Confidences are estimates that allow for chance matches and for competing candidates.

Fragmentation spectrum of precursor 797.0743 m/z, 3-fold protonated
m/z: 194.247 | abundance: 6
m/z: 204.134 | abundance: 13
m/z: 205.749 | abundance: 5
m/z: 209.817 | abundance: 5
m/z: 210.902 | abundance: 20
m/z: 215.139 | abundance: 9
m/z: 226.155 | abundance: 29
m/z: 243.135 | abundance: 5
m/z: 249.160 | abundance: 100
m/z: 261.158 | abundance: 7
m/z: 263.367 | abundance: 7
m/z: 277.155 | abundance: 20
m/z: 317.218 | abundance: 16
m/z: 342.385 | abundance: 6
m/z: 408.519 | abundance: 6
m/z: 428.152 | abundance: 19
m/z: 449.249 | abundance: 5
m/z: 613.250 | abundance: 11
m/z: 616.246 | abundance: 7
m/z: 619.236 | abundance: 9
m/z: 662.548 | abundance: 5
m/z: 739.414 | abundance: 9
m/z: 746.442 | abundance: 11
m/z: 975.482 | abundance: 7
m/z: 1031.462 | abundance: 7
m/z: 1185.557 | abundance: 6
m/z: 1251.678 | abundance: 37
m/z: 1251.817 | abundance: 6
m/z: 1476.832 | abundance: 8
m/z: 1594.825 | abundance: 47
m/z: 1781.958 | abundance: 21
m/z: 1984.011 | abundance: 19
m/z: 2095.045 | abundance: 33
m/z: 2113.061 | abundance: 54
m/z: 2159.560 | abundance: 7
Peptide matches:
  YIESDGFTPKPAFW(kyn)TNTLLGK [doubtful, 35%]
Neutral mass: 2388.201 Da
Annotation: 204.134 = y2; 215.139 = internal TL; 226.155 = internal PK; 243.135 = internal IE; 249.160 = a2; 277.155 = b2; 317.218 = y3; 746.442 = y7; 1251.678 = y11; 1476.832 = y13; 1781.958 = y16; 1984.011 = y18; 2095.045 = y19-H2O; 2113.061 = y19

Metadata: This sample is of Nitrososphaera viennensis EN76 origin. Conditions of this sample: strain: EN76; material: membrane fraction; medium: freshwater medium with ammonium chloride and pyruvate; setting: continuous bioreactor culture; extract: n-dodecyl-beta-D-maltoside solubilised membrane proteins, gel bands. Digested with trypsin. Instrument for these spectra: Q Exactive HF. Note that fragments of known charge are reported as if singly charged.